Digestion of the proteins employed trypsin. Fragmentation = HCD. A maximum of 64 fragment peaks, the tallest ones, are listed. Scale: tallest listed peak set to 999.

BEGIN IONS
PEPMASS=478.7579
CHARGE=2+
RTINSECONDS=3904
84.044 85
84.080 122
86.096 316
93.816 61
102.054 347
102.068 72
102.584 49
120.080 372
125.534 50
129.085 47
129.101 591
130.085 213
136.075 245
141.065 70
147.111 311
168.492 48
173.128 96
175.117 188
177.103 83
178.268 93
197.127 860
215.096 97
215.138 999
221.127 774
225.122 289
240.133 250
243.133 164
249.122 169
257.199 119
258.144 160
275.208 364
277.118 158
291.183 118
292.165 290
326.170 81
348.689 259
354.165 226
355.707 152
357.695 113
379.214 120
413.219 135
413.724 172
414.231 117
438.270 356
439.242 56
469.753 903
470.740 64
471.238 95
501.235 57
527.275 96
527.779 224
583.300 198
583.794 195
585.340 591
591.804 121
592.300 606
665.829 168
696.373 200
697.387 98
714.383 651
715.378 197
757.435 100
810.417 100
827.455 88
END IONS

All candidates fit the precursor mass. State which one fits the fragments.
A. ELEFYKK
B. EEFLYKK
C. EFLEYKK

A fits best. b and y ions matched: 10 for A, 6 for B and 7 for C.

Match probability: 99%
Fragment ions:
y1 +K: 147.111
y2 +K: 275.208
y3 +Y: 438.270
y4 +F: 585.340
y5 +E: 714.383
y5++: 357.695
y6 +L: 827.455
y6++: 414.231
b2 +EL: 243.133
b6: 810.417
y1-H2O: 129.101
y1-NH3: 130.085
y2-H2O: 257.199
y5-H2O: 696.373
y5-H2O++: 348.689
b2-H2O: 225.122
b3-H2O: 354.165
b4-H2O: 501.235
a1: 102.054
a2: 215.138
parent-H2O++: 469.753
internal EF-CO: 249.122
internal EF: 277.118
internal YK: 292.165
E-H2O immonium: 84.044
K-NH3 immonium: 84.080
L/I immonium: 86.096
F immonium: 120.080
Y immonium: 136.075